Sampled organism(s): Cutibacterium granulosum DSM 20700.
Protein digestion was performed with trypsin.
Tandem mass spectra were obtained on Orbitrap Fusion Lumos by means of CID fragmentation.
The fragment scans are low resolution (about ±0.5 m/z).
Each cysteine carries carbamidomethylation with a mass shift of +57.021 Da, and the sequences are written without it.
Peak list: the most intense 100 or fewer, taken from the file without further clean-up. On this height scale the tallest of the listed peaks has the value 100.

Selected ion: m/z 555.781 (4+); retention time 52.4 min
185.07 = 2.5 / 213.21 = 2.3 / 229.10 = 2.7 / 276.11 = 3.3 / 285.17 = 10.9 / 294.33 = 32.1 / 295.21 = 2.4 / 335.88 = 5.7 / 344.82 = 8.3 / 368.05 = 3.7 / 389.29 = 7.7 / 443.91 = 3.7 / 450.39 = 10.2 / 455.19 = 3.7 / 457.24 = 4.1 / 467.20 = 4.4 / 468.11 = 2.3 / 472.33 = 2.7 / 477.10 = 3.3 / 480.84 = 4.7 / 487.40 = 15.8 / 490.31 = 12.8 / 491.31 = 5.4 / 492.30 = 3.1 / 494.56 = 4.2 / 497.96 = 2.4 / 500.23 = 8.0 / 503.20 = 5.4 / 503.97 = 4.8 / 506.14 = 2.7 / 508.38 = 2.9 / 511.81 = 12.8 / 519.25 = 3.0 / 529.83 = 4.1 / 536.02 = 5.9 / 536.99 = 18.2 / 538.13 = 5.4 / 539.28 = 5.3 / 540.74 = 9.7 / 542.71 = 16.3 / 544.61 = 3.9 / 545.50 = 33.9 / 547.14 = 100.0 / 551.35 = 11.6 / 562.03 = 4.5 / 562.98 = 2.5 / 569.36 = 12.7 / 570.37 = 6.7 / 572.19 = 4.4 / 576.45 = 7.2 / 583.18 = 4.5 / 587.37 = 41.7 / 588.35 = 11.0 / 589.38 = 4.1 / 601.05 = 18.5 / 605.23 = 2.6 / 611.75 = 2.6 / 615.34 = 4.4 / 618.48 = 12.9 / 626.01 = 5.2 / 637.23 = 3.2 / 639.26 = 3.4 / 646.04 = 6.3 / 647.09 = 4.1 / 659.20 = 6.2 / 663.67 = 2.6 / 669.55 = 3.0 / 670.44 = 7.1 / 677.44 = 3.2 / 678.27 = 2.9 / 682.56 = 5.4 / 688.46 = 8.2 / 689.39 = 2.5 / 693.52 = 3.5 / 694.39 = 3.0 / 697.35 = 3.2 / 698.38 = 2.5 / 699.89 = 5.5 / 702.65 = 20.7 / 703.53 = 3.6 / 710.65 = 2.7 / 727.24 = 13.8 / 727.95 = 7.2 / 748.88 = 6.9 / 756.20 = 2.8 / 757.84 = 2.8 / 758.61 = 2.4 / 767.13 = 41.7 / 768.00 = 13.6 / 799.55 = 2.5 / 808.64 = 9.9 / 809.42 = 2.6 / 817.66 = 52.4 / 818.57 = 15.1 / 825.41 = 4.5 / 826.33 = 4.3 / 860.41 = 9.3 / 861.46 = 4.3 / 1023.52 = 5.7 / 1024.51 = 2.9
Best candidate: EVLDRHDFYDIETPTLTR
Estimated confidence: 0.99
PTMs: none; Calculated mass: 2219.0859 Da; Bond coverage: 9 of 17; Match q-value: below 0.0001; Source protein: Aspartate--tRNA(Asp/Asn) ligase (aspS, U1FEL5)
Peak assignments: 229.10 b2 | 276.11 y2 | 294.33 y5^2 | 344.82 y6^2 | 389.29 y3 | 457.24 b4 | 490.31 y4 | 491.31 y4 isotope | 511.81 b12^3 | 536.99 y13^3 | 545.50 b13^3 | 551.35 precursor-H2O^4 | 569.36 y5-H2O | 587.37 y5 | 688.46 y6 | 689.39 y6 isotope | 702.65 b11^2 | 767.13 b12^2 | 808.64 b13-H2O^2 | 817.66 b13^2 or y7